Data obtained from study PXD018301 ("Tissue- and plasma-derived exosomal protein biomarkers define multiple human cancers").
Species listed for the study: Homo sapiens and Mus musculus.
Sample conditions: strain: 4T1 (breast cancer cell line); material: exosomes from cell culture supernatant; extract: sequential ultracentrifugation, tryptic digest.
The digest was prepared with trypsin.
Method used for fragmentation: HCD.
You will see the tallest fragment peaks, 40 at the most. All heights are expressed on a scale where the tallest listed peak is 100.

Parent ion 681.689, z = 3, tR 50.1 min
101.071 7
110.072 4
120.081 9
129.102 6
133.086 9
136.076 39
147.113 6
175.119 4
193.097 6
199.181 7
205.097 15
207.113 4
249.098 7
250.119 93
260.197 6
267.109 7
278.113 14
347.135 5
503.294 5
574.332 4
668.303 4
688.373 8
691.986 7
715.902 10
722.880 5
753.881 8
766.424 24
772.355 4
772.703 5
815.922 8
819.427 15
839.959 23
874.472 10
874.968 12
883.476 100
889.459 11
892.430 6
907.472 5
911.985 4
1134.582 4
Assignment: (cam)-GYSFTTTAEREIVRDIK 35%; or another sequence or form 65%
Precursor neutral mass: 2042.045 Da
Fragment assignments: 120.08 [Imm-F]; 129.10 [y1-H2O]; 136.08 [Imm-Y]; 147.11 [y1]; 250.12 [a2]; 260.20 [y2]; 278.11 [b2]; 347.14 [b3-H2O]; 715.90 [y12(2+)]; 766.42 [y13(2+)]; 839.96 [y14(2+)]; 874.47 [y15-H2O(2+)]; 874.97 [y15-NH3(2+)]; 883.48 [y15(2+)]; 892.43 [b15(2+)]